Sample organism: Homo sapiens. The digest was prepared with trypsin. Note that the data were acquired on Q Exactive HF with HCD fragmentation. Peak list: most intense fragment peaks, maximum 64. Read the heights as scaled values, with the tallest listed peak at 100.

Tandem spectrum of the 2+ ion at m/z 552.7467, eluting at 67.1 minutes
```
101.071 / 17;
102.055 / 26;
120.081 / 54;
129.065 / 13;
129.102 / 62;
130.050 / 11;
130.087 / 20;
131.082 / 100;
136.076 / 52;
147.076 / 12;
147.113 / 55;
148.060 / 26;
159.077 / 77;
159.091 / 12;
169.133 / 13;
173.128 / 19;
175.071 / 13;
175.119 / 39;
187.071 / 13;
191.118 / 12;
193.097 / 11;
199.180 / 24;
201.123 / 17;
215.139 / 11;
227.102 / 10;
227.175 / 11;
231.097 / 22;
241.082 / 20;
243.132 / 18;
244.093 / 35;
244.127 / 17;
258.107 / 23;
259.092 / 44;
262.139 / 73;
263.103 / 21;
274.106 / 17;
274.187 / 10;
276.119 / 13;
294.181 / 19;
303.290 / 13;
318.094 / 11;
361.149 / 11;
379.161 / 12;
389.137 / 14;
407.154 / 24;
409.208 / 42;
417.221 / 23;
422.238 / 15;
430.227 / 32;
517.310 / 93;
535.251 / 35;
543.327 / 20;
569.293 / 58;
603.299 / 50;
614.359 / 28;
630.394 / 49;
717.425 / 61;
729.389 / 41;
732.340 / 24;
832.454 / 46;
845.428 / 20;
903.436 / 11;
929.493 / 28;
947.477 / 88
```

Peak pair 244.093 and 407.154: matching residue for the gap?
Gap: 163.061 | Match: tyrosine (Y) | Residue mass: 163.063

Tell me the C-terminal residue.
E, glutamate.

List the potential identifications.
ADGYEPPVQE - secure

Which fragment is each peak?
m/z 101.07: imm(Q)
m/z 102.06: imm(E)
m/z 130.05: y1-H2O
m/z 136.08: imm(Y)
m/z 148.06: y1
m/z 159.08: a2
m/z 187.07: b2
m/z 244.09: b3
m/z 258.11: y2-H2O
m/z 259.09: y2-NH3
m/z 276.12: y2
m/z 379.16: a4
m/z 407.15: b4
m/z 569.29: y5

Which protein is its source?
Small ribosomal subunit protein eS1 (RPS3A, P61247), residues 253 to 262.

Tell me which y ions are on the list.
y1, y2 and y5.

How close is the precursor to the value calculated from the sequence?
The theoretical m/z is 552.7458, which gives an error of +1.6 ppm.

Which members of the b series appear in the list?
b2, b3 and b4.